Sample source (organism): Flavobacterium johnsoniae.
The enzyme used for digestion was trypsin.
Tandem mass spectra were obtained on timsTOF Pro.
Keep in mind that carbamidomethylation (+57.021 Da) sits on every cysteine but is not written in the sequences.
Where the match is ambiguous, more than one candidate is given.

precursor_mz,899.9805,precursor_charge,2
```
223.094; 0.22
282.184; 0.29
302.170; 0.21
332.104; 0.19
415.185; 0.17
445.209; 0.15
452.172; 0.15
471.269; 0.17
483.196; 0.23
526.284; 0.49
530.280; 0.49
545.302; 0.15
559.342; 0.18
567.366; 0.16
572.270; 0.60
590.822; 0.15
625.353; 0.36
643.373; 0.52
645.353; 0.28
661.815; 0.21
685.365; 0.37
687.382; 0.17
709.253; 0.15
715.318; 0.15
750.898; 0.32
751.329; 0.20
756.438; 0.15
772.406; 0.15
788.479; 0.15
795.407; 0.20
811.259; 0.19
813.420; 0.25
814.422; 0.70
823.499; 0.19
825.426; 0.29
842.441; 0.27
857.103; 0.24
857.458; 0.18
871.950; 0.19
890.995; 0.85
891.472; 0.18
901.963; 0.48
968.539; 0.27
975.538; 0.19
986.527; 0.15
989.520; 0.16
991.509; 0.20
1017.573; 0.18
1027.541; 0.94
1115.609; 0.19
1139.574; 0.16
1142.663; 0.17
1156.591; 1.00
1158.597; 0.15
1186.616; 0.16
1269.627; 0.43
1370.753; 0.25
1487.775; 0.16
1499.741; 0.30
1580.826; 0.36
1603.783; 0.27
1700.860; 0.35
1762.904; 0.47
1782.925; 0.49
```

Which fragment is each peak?
572.270 y4
685.365 y5
813.420 y6
1027.541 y8
1156.591 y9
1499.741 y12
530.280 b5
643.373 b6
772.406 b7
986.527 b9
795.407 y6-H2O
1139.574 y9-NH3
1580.826 y13-H2O
282.184 b3-H2O
625.353 b6-H2O
968.539 b9-H2O
1487.775 b13-H2O
891.472 precursor-NH3²⁺

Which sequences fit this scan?
#1 VTVETLETLQLDYFK, near certain, 99%

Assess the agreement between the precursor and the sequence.
Calculated m/z: 899.9773; error: +3.6 ppm.

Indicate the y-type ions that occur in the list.
y4, y5, y6, y8, y9 and y12.

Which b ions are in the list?
b5, b6, b7 and b9.